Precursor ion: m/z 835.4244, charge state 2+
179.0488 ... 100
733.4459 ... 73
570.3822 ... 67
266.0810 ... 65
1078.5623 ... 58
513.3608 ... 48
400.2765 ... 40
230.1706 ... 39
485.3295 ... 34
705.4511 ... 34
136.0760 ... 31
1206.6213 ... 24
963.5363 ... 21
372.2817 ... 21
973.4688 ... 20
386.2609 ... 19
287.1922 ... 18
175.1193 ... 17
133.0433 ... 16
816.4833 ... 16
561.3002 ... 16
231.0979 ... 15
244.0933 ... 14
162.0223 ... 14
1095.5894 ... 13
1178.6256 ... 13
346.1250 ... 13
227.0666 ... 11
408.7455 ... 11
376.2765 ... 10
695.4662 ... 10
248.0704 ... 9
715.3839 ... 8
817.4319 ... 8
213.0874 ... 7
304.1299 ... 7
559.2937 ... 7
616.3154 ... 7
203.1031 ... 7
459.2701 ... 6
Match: [+229.1629]-GILGYTEDQVVSC[+57.0215] (prob. 99%)
Modifications: a TMT 6/10/11-plex tag on the N-terminus and carbamidomethylation on C13
Formula: C69[13C]4H117N16[15N]O25S
Theoretical neutral mass: 1668.8232 Da
Explained intensity: 77%
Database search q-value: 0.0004
Termini: one end was not made by the enzyme
Fragment matches: 133.04 -> imm. C(cam); 136.08 -> imm. Y; 179.05 -> y1; 203.10 -> internal TE-CO; 213.09 -> internal TE-H2O; 230.17 -> tag ion; 231.10 -> internal TE; 244.09 -> internal DQ; 248.07 -> y2-H2O; 266.08 -> y2; 287.19 -> b1; 346.13 -> internal TED; 372.28 -> a2; 400.28 -> b2; 513.36 -> b3; 570.38 -> b4; 705.45 -> a5; 733.45 -> b5; 816.48 -> b6-H2O; 963.54 -> b7; 1078.56 -> b8; 1178.63 -> a9; 1206.62 -> b9

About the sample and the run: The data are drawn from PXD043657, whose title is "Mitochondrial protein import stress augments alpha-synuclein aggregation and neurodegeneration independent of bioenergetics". Biological source: Mus musculus. Experimental condition: material: spinal cord, Triton X-100 insoluble fraction; extract: 0.5% Triton X-100 insoluble fraction. Digestion of the proteins employed trypsin. Acquisition instrument: Orbitrap Fusion Lumos.